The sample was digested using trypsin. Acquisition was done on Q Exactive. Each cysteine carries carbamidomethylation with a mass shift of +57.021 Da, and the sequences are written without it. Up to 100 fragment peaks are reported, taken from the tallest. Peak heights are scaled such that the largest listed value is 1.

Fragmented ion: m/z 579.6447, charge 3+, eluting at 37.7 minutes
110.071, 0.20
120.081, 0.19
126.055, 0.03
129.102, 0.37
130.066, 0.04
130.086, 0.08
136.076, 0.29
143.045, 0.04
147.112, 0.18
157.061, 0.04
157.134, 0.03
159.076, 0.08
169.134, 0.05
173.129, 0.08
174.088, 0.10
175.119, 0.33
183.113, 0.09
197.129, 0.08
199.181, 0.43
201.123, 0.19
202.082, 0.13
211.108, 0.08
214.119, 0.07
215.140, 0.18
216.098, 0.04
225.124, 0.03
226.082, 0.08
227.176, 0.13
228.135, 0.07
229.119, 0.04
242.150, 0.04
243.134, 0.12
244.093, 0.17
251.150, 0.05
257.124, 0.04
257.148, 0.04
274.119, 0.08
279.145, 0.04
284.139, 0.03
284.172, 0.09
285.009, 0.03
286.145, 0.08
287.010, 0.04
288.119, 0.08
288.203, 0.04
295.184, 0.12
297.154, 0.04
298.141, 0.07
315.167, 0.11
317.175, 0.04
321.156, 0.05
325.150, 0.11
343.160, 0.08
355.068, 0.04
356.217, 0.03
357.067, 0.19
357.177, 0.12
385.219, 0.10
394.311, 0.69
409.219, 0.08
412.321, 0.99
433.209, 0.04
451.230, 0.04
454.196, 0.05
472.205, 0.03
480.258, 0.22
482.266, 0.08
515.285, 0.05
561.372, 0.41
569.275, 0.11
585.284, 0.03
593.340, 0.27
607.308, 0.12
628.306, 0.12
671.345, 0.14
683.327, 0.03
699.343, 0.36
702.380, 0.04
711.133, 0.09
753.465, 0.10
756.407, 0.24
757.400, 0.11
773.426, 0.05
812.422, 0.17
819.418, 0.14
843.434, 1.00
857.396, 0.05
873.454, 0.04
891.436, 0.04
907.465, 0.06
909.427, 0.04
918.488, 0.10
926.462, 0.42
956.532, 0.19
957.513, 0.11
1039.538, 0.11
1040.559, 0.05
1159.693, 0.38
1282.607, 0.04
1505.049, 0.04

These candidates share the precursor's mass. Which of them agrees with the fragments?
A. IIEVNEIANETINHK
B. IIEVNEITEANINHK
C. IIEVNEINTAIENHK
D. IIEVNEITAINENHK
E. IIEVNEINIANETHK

Select E (IIEVNEINIANETHK). Matched b and y ion counts: 7 for A, 7 for B, 7 for C, 8 for D and 10 for E.

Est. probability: 99%
Matched peaks: imm H (110.07) | y1-H2O (129.10) | y1-NH3 (130.09) | y1 (147.11) | a2 (199.18) | b2 (227.18) | y2 (284.17) | b3 (356.22) | y3 (385.22) | y5 (628.31) | y6 (699.34) | y7 (812.42) | y8-NH3 (909.43) | y8 (926.46) | y9 (1039.54)